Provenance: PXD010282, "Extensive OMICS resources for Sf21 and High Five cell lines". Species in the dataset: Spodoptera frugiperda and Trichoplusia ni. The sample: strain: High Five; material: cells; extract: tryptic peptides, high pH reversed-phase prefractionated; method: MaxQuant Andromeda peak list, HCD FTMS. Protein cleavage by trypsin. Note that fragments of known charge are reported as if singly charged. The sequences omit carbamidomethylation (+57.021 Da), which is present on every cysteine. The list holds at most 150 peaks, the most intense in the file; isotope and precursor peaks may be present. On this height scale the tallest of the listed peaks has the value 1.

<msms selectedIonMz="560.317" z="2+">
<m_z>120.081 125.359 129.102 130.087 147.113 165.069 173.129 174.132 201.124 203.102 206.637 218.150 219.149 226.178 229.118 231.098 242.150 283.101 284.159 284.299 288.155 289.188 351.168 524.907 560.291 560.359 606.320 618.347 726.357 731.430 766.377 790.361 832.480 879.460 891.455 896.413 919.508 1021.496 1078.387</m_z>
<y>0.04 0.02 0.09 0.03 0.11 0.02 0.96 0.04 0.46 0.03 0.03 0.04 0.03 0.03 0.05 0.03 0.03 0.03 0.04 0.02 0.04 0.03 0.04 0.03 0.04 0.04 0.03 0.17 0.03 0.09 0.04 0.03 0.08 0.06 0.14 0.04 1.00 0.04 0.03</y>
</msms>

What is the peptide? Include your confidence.
TVSTLSELAAK (0.99)

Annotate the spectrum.
147.113 [y1] | 218.150 [y2] | 289.188 [y3] | 618.347 [y6] | 731.430 [y7] | 832.480 [y8] | 919.508 [y9] | 201.124 [b2] | 288.155 [b3] | 129.102 [y1-H2O] | 130.087 [y1-NH3] | 173.129 [a2] | 174.132 [a2 13C]

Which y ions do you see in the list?
y1, y2, y3, y6, y7, y8 and y9.

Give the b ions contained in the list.
b2 and b3.

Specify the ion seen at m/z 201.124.
That's b2 at m/z 201.124, in other words the first 2 residues (TV), charge 1+.

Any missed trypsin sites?
No, none.